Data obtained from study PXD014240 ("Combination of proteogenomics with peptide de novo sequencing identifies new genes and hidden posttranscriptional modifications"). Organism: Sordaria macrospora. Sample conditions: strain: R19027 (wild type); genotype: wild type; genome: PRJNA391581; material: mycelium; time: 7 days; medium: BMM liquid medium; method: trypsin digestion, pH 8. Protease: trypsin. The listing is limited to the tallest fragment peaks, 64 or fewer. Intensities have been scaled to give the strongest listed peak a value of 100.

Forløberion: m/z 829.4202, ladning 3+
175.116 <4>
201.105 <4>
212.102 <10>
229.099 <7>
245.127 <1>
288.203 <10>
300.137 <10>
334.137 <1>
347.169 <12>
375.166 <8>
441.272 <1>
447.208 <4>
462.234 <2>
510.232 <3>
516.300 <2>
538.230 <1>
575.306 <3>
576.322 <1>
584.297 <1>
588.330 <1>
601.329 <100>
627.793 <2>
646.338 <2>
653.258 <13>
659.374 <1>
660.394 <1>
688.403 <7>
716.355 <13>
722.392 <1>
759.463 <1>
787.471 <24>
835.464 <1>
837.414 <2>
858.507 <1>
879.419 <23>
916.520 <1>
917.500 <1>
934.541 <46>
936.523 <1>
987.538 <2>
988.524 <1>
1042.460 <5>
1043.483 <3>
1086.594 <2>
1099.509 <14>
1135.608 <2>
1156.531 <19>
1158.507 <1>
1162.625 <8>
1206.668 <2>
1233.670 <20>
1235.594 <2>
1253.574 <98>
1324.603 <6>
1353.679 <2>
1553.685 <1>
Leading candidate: KAFDLLVFPMAPGGYYDPSELR (0.99)
Theoretical neutral mass: 2485.2352 Da
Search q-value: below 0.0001
Protein match: Mediator of RNA polymerase II transcription subunit 1 (SMACR_05560, A0A8S8ZW10)
Location: 445-466
Observed mass: 2485.239 Da
Peak labels: 175.116 y1, 288.203 y2, 601.329 y5, 716.355 y6, 879.419 y7, 1099.509 y9, 1156.531 y10, 1253.574 y11, 1324.603 y12, 462.234 b4, 688.403 b6, 787.471 b7, 934.541 b8, 516.300 b9++, 1162.625 b10, 1233.670 b11, 584.297 y5-NH3, 916.520 b8-H2O, 917.500 b8-NH3, 201.105 PM-CO internal, 212.102 PGG internal, 229.099 PM internal, 245.127 FP internal, 300.137 PMA internal, 334.137 AFD internal, 375.166 PGGY internal, 441.272 DLLV internal, 447.208 FPMA internal, 538.230 PGGYY internal, 653.258 PGGYYD internal